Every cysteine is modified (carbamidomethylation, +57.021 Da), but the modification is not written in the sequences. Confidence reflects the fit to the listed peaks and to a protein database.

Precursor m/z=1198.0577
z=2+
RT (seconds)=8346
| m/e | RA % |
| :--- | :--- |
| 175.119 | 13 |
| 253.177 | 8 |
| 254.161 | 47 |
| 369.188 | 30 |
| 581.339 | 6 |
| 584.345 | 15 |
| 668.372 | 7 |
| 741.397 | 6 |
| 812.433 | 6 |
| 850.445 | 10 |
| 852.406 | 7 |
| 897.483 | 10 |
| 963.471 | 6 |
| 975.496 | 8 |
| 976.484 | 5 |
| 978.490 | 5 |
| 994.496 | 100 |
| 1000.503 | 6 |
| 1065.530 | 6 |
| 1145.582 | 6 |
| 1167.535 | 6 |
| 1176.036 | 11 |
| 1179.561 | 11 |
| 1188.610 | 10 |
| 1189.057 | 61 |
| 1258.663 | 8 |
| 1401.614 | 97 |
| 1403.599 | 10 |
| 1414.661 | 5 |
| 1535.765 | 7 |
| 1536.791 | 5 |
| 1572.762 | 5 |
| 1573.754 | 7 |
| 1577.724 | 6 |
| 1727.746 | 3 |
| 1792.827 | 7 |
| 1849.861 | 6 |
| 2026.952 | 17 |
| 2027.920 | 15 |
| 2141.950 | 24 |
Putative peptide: RPDVISPGGN[+0.9840]AYGEEMTATCLR [high, 90%]
Modifications: deamidation on N10
Formula: C99H159N29O36S2
Precursor error: +2.7 ppm
Intensity explained: 66%
Order taken from the database: R1-P2, V4-I5, P7-N10, Y12-E14, M16-L21
What each peak is: {"175.12": "y1", "254.16": "b2", "369.19": "b3", "581.34": "b5", "668.37": "b6", "852.41": "y7", "976.48": "b10-18", "994.50": "b10", "1065.53": "b11", "1189.06": "parent-18(2+)", "1401.61": "y12", "1414.66": "b14", "1727.75": "y16", "2141.95": "y20"}

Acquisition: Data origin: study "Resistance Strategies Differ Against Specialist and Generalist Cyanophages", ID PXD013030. Recorded for this sample: organism: Synechococcus; treatment: cyanophage infection. The proteins were cleaved with trypsin. Mass spectrometer: Q Exactive. Fragmentation method: HCD.